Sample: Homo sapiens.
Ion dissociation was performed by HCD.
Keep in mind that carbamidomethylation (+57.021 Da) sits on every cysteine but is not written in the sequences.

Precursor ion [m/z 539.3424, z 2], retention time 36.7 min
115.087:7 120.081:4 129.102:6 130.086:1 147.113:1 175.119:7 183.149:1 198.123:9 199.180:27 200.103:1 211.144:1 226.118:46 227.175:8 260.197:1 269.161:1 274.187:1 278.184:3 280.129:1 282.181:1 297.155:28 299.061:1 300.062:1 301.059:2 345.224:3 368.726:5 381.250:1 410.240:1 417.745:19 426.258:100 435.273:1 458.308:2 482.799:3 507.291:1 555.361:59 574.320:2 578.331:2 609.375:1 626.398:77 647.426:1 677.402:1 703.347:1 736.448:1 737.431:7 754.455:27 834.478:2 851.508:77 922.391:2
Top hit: ILPQAPIAVR (confidence 99%)
PTMs: none | Molecular formula: C50H88N14O12 | Calculated mass: 1076.6706 Da | Protein match: Enoyl-CoA hydratase domain-containing protein 2, mitochondrial (ECHDC2, Q86YB7) | Protein positions: 231-240 | Taxon: Homo sapiens
What each peak is:
- y1+, 175.119
- internal-LP-CO, 183.149
- internal-PQ-CO, 198.123
- a2+, 199.180
- internal-QA, 200.103
- internal-LP, 211.144
- internal-PQ, 226.118
- b2+, 227.175
- y2+, 274.187
- y5++, 278.184
- internal-API, 282.181
- internal-PQA, 297.155
- y3+, 345.224
- internal-PIAV, 381.250
- internal-LPQA, 410.240
- y8-NH3++, 417.745
- y8++, 426.258
- y4+, 458.308
- y9++, 482.799
- internal-PQAPI, 507.291
- y5+, 555.361
- internal-PQAPIA, 578.331
- y6-NH3+, 609.375
- y6+, 626.398
- y7-NH3+, 737.431
- y7+, 754.455
- y8-NH3+, 834.478
- y8+, 851.508